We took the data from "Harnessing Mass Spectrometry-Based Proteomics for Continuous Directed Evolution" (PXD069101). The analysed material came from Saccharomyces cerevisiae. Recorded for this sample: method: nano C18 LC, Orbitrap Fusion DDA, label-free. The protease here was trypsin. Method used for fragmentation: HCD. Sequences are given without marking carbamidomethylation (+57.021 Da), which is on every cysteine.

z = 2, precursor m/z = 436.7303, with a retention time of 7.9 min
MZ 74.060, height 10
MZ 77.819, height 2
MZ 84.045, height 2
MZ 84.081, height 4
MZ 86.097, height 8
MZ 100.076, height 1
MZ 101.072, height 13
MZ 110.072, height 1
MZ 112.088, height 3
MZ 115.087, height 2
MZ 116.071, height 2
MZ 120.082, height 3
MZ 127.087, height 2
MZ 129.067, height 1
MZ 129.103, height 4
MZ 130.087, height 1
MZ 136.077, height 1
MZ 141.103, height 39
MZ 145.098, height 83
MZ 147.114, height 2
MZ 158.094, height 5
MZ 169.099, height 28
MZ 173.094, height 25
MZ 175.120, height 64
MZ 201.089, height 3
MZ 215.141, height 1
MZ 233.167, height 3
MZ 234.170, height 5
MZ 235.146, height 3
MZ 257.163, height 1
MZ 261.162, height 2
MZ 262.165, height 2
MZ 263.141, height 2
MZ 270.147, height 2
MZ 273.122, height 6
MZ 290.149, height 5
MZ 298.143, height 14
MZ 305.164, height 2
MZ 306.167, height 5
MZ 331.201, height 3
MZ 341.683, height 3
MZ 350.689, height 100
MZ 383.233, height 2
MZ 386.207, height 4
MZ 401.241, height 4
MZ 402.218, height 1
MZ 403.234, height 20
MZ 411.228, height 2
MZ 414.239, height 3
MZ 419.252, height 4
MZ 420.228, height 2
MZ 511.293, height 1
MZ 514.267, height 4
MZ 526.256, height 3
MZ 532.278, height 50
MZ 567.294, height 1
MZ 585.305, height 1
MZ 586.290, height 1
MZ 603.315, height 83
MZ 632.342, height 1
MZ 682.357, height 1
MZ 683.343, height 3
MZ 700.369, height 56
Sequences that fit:
1. TAPAEIDR (99%)
Mods: none | Molecular formula: C36H61N11O14 | Calculated monoisotopic mass: 871.4399 Da | Explained intensity: 88% | Bond coverage: 7 of 7 | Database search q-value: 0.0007 | Taxon: Saccharomyces cerevisiae | Specificity: one end was not made by the enzyme | Stretches of unproven order: none
Annotated peaks:
74.060	a(1)
84.045	imm E-H2O
86.097	imm L/I
112.088	imm R-NH3
141.103	int(AP-CO)
145.098	a(2)
158.094	y(1)-NH3
169.099	int(AP)
173.094	b(2)
175.120	y(1)
201.089	int(AE)
270.147	b(3)
273.122	y(2)-NH3
290.149	y(2)
298.143	int(PAE)
341.683	y(6)-H2O^2
350.689	y(6)^2
386.207	y(7)^2
403.234	y(3)
411.228	int(PAEI)
514.267	y(4)-H2O
526.256	int(PAEID)
532.278	y(4)
585.305	y(5)-H2O
586.290	y(5)-NH3
603.315	y(5)
682.357	y(6)-H2O
683.343	y(6)-NH3
700.369	y(6)